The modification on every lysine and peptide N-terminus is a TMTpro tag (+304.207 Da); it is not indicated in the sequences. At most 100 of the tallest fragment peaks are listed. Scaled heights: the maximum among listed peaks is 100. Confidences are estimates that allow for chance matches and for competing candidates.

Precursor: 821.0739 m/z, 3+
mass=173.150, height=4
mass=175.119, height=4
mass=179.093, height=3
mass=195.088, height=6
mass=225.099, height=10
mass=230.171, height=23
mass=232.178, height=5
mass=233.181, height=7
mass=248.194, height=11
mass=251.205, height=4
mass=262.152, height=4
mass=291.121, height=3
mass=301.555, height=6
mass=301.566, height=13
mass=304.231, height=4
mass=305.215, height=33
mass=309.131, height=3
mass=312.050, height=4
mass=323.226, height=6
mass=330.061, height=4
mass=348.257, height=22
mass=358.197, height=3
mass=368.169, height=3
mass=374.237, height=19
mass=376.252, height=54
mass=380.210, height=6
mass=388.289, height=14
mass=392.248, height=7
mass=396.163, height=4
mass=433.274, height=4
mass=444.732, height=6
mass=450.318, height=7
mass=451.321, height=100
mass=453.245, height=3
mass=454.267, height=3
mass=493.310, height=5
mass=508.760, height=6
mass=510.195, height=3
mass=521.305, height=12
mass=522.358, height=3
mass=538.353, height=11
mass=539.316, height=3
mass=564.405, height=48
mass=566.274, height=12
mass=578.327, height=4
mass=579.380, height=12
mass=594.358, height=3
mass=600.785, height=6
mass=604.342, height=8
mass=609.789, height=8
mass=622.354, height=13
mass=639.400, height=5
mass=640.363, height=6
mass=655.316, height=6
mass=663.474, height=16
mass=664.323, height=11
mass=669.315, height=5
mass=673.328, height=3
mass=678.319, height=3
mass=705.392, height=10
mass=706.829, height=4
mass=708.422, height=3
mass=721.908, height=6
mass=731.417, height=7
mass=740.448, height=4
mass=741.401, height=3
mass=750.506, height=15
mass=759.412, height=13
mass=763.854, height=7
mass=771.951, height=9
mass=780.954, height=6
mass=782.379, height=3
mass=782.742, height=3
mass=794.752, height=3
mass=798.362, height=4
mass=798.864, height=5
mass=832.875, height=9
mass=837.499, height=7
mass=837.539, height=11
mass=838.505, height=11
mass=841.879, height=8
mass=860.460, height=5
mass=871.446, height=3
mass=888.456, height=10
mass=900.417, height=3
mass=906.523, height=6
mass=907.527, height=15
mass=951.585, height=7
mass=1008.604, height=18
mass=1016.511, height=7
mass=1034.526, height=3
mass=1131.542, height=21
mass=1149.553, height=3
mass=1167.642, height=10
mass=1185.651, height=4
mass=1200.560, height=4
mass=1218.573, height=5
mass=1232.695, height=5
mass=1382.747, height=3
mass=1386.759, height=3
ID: SFT[+79.9663]HEQDSHGNSSVIK (fairly high); alternatively S[+79.9663]FTHEQDSHGNSSVIK (very low)
Modifications: phosphorylation on T3
Formula: C90[13C]14H164N25[15N]4O37P
Monoisotopic mass: 2460.1932 Da
Precursor mass error: +2.7 ppm
Intensity explained: 47%
Precursor neutral mass: 2460.200 Da
Order taken from the database: H4-D7, S8-H9
Ions assigned under the best match:
- 195.088: int HG
- 225.099: int SH
- 305.215: cleaved tag
- 309.131: int HGN
- 380.210: b_4-H3PO4²⁺
- 392.248: b_1
- 396.163: int SHGN
- 444.732: b_5-H3PO4²⁺
- 451.321: y_1
- 508.760: b_6-H3PO4²⁺
- 510.195: int HEQD
- 521.305: b_2-H2O
- 539.316: b_2
- 564.405: y_2
- 566.274: b_7-H3PO4²⁺
- 609.789: b_8-H3PO4²⁺
- 622.354: b_3-H3PO4
- 663.474: y_3
- 678.319: b_9-H3PO4²⁺
- 706.829: b_10-H3PO4²⁺
- 750.506: y_4
- 759.412: b_4-H3PO4
- 763.854: b_11-H3PO4²⁺
- 837.539: y_5
- 871.446: y_13²⁺
- 888.456: b_5-H3PO4
- 900.417: b_14-H3PO4²⁺
- 951.585: y_6
- 1008.604: y_7
- 1016.511: b_6-H3PO4
- 1131.542: b_7-H3PO4
- 1218.573: b_8-H3PO4
- 1232.695: y_9

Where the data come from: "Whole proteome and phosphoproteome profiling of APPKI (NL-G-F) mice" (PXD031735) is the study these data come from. organism=Mus musculus. Sample details: material: brain. Digest: trypsin. Peptides were fragmented with HCD and the spectra were recorded on Q Exactive HF.